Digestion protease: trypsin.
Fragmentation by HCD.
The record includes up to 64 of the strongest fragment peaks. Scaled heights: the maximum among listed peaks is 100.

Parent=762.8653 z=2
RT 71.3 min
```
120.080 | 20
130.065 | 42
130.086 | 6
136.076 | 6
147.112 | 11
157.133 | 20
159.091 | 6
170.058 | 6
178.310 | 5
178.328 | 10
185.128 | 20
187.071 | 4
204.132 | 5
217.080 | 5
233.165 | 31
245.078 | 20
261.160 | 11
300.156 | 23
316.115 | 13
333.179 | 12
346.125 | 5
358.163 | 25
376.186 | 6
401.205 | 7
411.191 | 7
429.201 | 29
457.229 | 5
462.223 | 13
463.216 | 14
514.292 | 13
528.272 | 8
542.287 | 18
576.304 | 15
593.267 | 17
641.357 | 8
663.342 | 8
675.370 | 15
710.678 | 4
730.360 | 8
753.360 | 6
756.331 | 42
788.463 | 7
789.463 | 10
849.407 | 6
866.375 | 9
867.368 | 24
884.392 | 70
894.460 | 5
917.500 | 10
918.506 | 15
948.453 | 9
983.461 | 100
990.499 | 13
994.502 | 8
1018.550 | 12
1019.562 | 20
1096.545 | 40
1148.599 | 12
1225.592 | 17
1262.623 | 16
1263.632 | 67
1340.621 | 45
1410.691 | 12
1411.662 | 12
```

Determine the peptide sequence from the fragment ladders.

With m/z 762.8653 and charge 2+, the precursor has a neutral mass of 1523.716 Da.

Beginning at water plus a proton (19.018), read the y ions from the C-terminus:
y1 147.112: +128.094 = K
y? 333.179: +186.067 = a gap consistent with W, or A + D, or E + G
y? 462.223: +129.044 = E
y? 593.267: +131.044 = M
y? 756.331: +163.064 = Y
y? 884.392: +128.061 = Q
y? 983.461: +99.069 = V
y? 1096.545: +113.084 = L/I
y? 1225.592: +129.047 = E
y? 1340.621: +115.029 = D
y? 1411.662: +71.041 = A
Difference between MH+ and the last y ion: 113.06 = L/I

b series, read from the N-terminus, beginning at a proton (1.007):
b2 185.128: +184.121 = a gap consistent with A + L/I
b3 300.156: +115.028 = D
b4 429.201: +129.045 = E
b5 542.287: +113.086 = L/I
b6 641.357: +99.070 = V

Putting the steps together: LADELVQYME<gap 186.067>K. This is not a full sequence. L = Leu or Ile.

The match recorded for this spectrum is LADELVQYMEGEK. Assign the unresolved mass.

GE weighs 186.064, for the gap of 186.067.
Calculated mass 1523.718 Da; observed 1523.716 Da.

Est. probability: 0.99
Assigned peaks: 130.09 [y1-NH3]; 136.08 [imm(Y)]; 147.11 [y1]; 157.13 [a2]; 185.13 [b2]; 245.08 [int DE]; 300.16 [b3]; 316.12 [int ADE]; 333.18 [y3]; 358.16 [int DEL]; 401.21 [a4]; 411.19 [b4-H2O]; 429.20 [b4]; 462.22 [y4]; 514.29 [a5]; 542.29 [b5]; 593.27 [y5]; 641.36 [b6]; 756.33 [y6]; 866.38 [y7-H2O]; 867.37 [y7-NH3]; 884.39 [y7]; 983.46 [y8]; 1096.55 [y9]; 1225.59 [y10]; 1340.62 [y11]; 1411.66 [y12]